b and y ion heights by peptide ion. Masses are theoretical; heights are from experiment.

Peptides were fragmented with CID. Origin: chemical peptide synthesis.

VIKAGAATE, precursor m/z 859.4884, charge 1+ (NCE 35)
320.145 2 y3+
341.255 14 b3+
412.292 37 b4+
469.313 7 b5+
519.241 17 y6+
540.350 51 b6+
611.388 83 b7+
647.336 100 y7+
712.435 75 b8+
760.420 15 y8+

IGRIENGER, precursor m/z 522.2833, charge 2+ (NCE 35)
171.113 3 b2+
175.119 52 y1+
285.174 2 b5++
304.162 6 y2+
327.214 35 b3+
342.195 2 b6++
359.180 2 y6++
361.183 22 y3+
370.706 3 b7++
435.227 7 b8++
437.230 38 y7++
440.298 16 b4+
465.741 11 y8++
475.226 69 y4+
569.341 64 b5+
604.269 35 y5+
683.383 18 b6+
717.353 62 y6+
740.405 16 b7+
869.448 100 b8+

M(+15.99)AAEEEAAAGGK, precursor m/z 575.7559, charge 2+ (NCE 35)
204.134 2 y2+
219.080 40 b2+
261.156 16 y3+
290.117 23 b3+
332.193 19 y4+
403.230 17 y5+
419.159 19 b4+
466.720 4 y10++
474.267 19 y6+
548.202 11 b5+
603.310 30 y7+
677.245 6 b6+
732.352 59 y8+
748.282 7 b7+
819.319 10 b8+
861.395 100 y9+
890.356 14 b9+
932.432 86 y10+
947.378 4 b10+
1003.469 7 y11+
1004.399 4 b11+

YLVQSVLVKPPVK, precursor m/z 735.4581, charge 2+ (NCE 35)
277.155 14 b2+
343.234 6 y3+
376.223 7 b3+
440.287 100 y4+
483.821 3 y9++
504.282 7 b4+
547.850 11 y10++
564.345 1 b10++
568.382 63 y5+
591.314 6 b5+
597.384 39 y11++
612.871 1 b11++
653.926 5 y12++
662.405 3 b12++
667.450 45 y6+
690.382 13 b6+
780.534 82 y7+
803.466 14 b7+
879.603 30 y8+
902.535 24 b8+
966.635 50 y9+
1030.630 10 b9+
1094.693 26 y10+
1127.682 2 b10+
1193.762 11 y11+
1323.803 6 b12+

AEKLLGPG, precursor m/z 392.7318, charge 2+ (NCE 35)
173.092 39 y2+
201.087 35 b2+
230.114 50 y3+
329.182 4 b3+
343.198 8 y4+
355.216 10 b7++
357.213 1 y7++
442.266 10 b4+
456.282 9 y5+
555.350 59 b5+
584.377 100 y6+
612.372 18 b6+
713.419 5 y7+

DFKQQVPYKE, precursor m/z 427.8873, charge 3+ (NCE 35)
263.103 3 b2+
268.639 21 y4++
276.155 1 y2+
318.174 1 y5++
324.161 7 b5++
373.695 65 b6++
439.219 1 y3+
510.280 13 y8++
536.271 100 y4+
635.340 1 y5+
647.315 17 b5+
746.383 6 b6+

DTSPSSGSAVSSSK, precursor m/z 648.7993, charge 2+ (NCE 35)
217.082 1 b2+
234.145 1 y2+
304.114 2 b3+
321.177 4 y3+
401.167 1 b4+
408.209 19 y4+
488.199 11 b5+
497.246 100 y11++
507.277 5 y5+
540.762 38 y12++
575.231 12 b6+
578.314 5 y6+
591.286 5 y13++
632.252 3 b7+
665.346 5 y7+
719.284 2 b8+
722.368 35 y8+
790.321 2 b9+
809.400 19 y9+
889.390 13 b10+
896.432 6 y10+
976.422 4 b11+
993.485 47 y11+
1063.454 1 b12+
1080.517 7 y12+

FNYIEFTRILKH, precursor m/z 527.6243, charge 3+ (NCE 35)
156.077 6 y1+
255.674 2 y4++
262.119 14 b2+
384.248 2 y6++
397.256 3 y3+
425.182 8 b3+
510.340 10 y4+
522.303 2 y8++
538.266 1 b4+
578.846 34 y9++
649.351 2 b10++
660.377 100 y10++
667.309 6 b5+
713.398 4 b11++
717.399 20 y11++
1297.694 2 b10+

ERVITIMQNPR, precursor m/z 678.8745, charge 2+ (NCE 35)
272.172 5 y2+
286.151 5 b2+
323.160 1 y5++
356.721 1 b6++
385.219 2 b3+
386.215 2 y3+
486.271 1 b8++
498.303 10 b4+
514.273 5 y4+
536.303 2 y9++
599.351 3 b5+
614.353 100 y10++
645.314 12 y5+
712.435 4 b6+
758.398 9 y6+
843.476 5 b7+
859.445 20 y7+
971.534 6 b8+
972.530 15 y8+
1071.598 19 y9+
1085.577 15 b9+
1182.630 3 b10+

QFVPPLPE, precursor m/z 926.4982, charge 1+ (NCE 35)
455.250 3 y4+
552.303 100 y5+
651.371 8 y6+
682.392 23 b6+
779.445 1 b7+

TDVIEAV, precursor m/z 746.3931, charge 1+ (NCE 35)
316.150 7 b3+
318.166 2 y3+
429.234 14 b4+
431.250 4 y4+
530.318 11 y5+
558.277 39 b5+
629.314 100 b6+

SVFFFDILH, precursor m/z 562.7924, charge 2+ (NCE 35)
187.108 13 b2+
269.161 1 y2+
334.176 12 b3+
382.245 3 y3+
469.742 85 y7++
481.245 13 b4+
497.272 17 y4+
519.276 11 y8++
628.313 4 b5+
644.340 32 y5+
743.340 3 b6+
791.409 33 y6+
856.424 1 b7+
938.477 100 y7+

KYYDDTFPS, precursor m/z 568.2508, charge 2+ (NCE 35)
203.103 39 y2+
350.171 6 y3+
451.219 1 y4+
455.229 4 b3+
467.203 2 b7++
515.729 16 b8++
681.273 2 y6+
685.283 2 b5+
786.330 6 b6+
844.336 1 y7+
933.399 100 b7+

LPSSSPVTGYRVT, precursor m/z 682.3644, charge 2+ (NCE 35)
211.144 2 b2+
298.176 5 b3+
375.235 8 y3+
385.208 4 b4+
398.222 1 y7++
446.748 8 y8++
472.240 11 b5+
490.264 28 y9++
538.298 4 y4+
569.293 6 b6+
573.301 17 b11++
577.296 36 y11++
595.320 20 y5+
622.835 44 b12++
625.822 55 y12++
668.361 10 b7+
696.367 32 y6+
769.409 23 b8+
795.436 6 y7+
826.430 5 b9+
892.489 100 y8+
979.521 17 y9+
989.494 4 b10+
1066.553 14 y10+
1145.595 1 b11+
1153.585 23 y11+
1250.638 1 y12+